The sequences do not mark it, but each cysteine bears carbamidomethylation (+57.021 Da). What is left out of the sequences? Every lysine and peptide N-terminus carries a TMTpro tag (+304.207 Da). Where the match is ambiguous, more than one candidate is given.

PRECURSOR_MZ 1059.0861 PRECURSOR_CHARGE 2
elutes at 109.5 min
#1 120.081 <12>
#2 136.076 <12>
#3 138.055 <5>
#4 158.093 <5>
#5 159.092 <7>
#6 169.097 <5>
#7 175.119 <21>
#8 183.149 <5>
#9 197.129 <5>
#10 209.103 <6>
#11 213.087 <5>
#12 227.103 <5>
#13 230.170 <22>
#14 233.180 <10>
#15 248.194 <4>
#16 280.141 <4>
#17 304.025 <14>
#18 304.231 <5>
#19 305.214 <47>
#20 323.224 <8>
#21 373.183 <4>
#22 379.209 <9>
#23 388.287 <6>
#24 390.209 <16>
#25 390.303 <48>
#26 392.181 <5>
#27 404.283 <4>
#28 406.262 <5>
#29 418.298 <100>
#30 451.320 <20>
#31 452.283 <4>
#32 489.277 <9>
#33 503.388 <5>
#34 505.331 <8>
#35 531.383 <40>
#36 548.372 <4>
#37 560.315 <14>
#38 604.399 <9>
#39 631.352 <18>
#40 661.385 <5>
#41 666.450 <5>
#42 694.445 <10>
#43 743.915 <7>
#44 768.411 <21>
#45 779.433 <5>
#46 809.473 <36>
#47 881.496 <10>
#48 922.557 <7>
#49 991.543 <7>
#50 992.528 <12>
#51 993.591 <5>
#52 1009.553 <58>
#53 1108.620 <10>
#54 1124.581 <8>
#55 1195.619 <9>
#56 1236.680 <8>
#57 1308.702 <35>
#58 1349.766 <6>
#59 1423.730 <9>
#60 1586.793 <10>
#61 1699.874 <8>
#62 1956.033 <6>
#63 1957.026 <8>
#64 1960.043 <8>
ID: LLYDLADQLHAAVGASR
Est. probability: 99%
PTMs: only the fixed ones | Elemental formula: C88[13C]7H154N24[15N]2O28 | Precursor mass error: -1.2 ppm | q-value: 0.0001 | Source protein: Electron transfer flavoprotein subunit alpha, mitochondrial (Etfa, P13803) | Observed mass: 2116.158 Da
Fragment assignments:
* 175.119 = y1
* 390.209 = y4
* 489.277 = y5
* 560.315 = y6
* 631.352 = y7
* 768.411 = y8
* 881.496 = y9
* 1009.553 = y10
* 1124.581 = y11
* 1195.619 = y12
* 1308.702 = y13
* 1423.730 = y14
* 1586.793 = y15
* 1699.874 = y16
* 418.298 = b1
* 531.383 = b2
* 694.445 = b3
* 809.473 = b4
* 922.557 = b5
* 993.591 = b6
* 1108.620 = b7
* 1236.680 = b8
* 1349.766 = b9
* 743.915 = b10++
* 779.433 = b11++
* 158.093 = y1-NH3
* 373.183 = y4-NH3
* 991.543 = y10-H2O
* 992.528 = y10-NH3
* 390.303 = a1
* 503.388 = a2
* 666.450 = a3
* 209.103 = int HA
* 280.141 = int HAA
* 379.209 = int QLH
* 392.181 = int LYD
* 136.076 = immonium Y
* 305.214 = whole tag

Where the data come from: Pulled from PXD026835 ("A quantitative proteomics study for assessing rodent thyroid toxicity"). This one is from Rattus norvegicus. Conditions of this sample: strain: Wistar (RjHan:WI), male; material: liver; fraction: 2. Enzyme: trypsin. Precursors were fragmented using HCD; instrument: Q Exactive HF.